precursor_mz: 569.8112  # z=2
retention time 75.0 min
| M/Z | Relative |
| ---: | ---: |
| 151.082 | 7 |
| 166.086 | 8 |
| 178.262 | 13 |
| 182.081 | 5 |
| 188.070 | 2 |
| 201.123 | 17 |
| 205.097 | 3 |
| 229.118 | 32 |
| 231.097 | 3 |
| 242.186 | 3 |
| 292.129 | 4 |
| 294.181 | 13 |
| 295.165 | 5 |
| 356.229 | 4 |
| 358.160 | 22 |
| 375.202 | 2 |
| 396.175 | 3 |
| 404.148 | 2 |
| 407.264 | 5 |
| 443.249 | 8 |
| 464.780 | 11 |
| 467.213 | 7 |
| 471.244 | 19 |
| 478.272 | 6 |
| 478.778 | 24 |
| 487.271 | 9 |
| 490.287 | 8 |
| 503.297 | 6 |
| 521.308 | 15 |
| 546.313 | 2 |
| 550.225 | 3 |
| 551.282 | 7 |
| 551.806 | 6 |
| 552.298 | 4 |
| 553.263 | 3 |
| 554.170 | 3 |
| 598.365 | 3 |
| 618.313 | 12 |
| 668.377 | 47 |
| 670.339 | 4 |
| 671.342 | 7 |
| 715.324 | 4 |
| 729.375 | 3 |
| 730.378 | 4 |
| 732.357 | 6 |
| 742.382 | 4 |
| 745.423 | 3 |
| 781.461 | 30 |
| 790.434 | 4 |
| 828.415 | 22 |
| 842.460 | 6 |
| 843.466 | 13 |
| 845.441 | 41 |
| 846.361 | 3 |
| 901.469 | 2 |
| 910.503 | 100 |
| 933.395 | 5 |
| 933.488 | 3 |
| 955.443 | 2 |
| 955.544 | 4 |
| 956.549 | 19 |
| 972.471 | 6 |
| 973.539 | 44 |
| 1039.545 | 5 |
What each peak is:
- y1, 166.086
- a2, 201.123
- b2, 229.118
- int LK, 242.186
- y2, 294.181
- int NLK, 356.229
- b3, 358.160
- int IFN, 375.202
- y3, 407.264
- a4, 443.249
- b4, 471.244
- b8++, 487.271
- y4-H2O, 503.297
- y4, 521.308
- b5, 618.313
- y5, 668.377
- b6-NH3, 715.324
- b6, 732.357
- y6, 781.461
- b7-NH3, 828.415
- b7, 845.441
- y7, 910.503
- b8, 973.539
- y8, 1039.545
Rank 1: VEEIFNLKF
Confidence in the match: very strong, 99%
Alternative assignments: none
Modifications: none; Calculated monoisotopic mass: 1137.6070 Da; Precursor mass error: +0.7 ppm; Share of listed intensity explained: 68%; Stretches of unproven order: none

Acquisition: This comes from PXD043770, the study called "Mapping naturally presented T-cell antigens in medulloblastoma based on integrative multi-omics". The sample under study is from Homo sapiens. Sample conditions: material: brain tumor tissue; clinical group: medulloblastoma; extract: HLA class I immunoprecipitation (W6/32). Sample preparation did not include digestion with a protease. Instrument: Orbitrap Fusion Lumos, CID.